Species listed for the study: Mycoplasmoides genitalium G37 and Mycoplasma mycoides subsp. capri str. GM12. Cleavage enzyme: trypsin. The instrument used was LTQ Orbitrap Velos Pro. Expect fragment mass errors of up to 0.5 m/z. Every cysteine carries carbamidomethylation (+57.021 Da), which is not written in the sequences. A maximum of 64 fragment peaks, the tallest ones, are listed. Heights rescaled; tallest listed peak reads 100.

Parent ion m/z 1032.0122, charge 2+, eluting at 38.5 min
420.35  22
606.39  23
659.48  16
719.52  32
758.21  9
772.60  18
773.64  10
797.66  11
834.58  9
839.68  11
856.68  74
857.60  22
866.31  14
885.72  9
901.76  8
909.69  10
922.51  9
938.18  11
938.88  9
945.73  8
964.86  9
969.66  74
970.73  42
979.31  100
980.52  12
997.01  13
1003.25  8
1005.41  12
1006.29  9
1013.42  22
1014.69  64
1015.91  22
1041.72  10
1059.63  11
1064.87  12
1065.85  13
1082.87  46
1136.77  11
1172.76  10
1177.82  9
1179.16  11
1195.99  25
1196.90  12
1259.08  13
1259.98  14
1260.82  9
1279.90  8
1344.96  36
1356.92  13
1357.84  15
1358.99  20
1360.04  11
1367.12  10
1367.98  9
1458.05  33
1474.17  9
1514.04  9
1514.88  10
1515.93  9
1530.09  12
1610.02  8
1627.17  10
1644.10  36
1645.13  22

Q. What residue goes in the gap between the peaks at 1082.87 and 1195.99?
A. Here the gap is 113.12, a match for leucine or isoleucine (L/I) with its residue mass of 113.08.

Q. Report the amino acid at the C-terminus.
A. The residue is arginine (R).

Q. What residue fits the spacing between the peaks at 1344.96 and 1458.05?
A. The residue matching the gap of 113.09 is leucine or isoleucine (L/I), residue mass 113.08.

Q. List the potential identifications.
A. STGSSGNNYLILHLADSTGR
Est. probability: 99%

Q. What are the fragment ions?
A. 606.39 y6; 719.52 y7 +L; 856.68 y8 +H; 969.66 y9 +L; 1082.87 y10 +I; 1195.99 y11 +L; 1358.99 y12 +Y; 1644.10 y15 +GNN; 909.69 y17 2+ +SS; 938.18 y18 2+ +G; 1344.96 b13; 1458.05 b14 +L; 839.68 y8-NH3; 1064.87 y10-H2O; 1065.85 y10-NH3; 1177.82 y11-H2O; 420.35 b5 or y4; 866.31 y16 2+ or b17 2+; 857.60 y8 13C; 970.73 y9 13C; 1196.90 y11 13C; 1360.04 y12 13C; 1645.13 y15 13C